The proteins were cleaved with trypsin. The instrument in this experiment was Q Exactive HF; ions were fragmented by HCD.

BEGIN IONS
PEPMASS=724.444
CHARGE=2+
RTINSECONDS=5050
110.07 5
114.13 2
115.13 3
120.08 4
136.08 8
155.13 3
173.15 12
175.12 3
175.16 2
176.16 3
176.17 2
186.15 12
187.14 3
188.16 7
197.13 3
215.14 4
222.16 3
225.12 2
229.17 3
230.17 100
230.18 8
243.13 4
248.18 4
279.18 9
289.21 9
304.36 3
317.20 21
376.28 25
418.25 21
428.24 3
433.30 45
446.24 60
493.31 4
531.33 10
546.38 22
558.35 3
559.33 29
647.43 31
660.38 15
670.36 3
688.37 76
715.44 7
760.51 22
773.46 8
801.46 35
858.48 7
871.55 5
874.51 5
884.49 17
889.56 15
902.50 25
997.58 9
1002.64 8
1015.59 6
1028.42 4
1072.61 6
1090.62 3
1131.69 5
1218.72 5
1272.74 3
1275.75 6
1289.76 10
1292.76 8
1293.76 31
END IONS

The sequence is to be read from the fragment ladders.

With a charge of 2+, the precursor at m/z 724.444 amounts to 1446.873 Da as a neutral molecule.

y series, read from the C-terminus, beginning at water plus a proton (19.018):
y1 376.28: +357.26 = K(+229.16)
y2 433.30: +57.02 = G
y3 546.38: +113.08 = L/I
y4 647.43: +101.05 = T
y5 760.51: +113.08 = L/I
y6 889.56: +129.05 = E
y7 1002.64: +113.08 = L/I
y8 1131.69: +129.05 = E
The whole peptide (MH+) lies 316.19 above the last y ion, matching S with the terminal +229.16

Reading the b ions from the N-terminus, with a proton (1.007) as the start:
b1 317.20: +316.19 = S with the terminal +229.16
b2 446.24: +129.04 = E
b3 559.33: +113.09 = L/I
b4 688.37: +129.04 = E
b5 801.46: +113.09 = L/I
b6 902.50: +101.04 = T
b7 1015.59: +113.09 = L/I
b8 1072.61: +57.02 = G
MH+ minus water minus the last b ion: 357.26 = K(+229.16)

Matched to (tmt)-SELELTLGK(tmt), 1446.870 Da calc. Telling L from I takes more than these masses.

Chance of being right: 99%
What each peak is: 230.17 whole tag; 688.37 b4; 446.24 b2; 433.30 y2; 801.46 b5; 647.43 y4; 559.33 b3; 902.50 b6; 376.28 y1; 546.38 y3; 760.51 y5; 317.20 b1; 418.25 a2; 884.49 b6-H2O; 889.56 y6; 660.38 a4; 531.33 a3; 289.21 a1; 997.58 b7-H2O; 773.46 a5; 1002.64 y7; 715.44 precursor-H2O²⁺; 1015.59 b7; 1072.61 b8; 1131.69 y8; 874.51 a6; 871.55 y6-H2O; 493.31 y7-NH3²⁺; 243.13 internal-EL; 215.14 internal-LT; 428.24 b2-H2O; 187.14 internal-LT-CO; 670.36 b4-H2O; 197.13 internal-LT-H2O; 225.12 internal-EL-H2O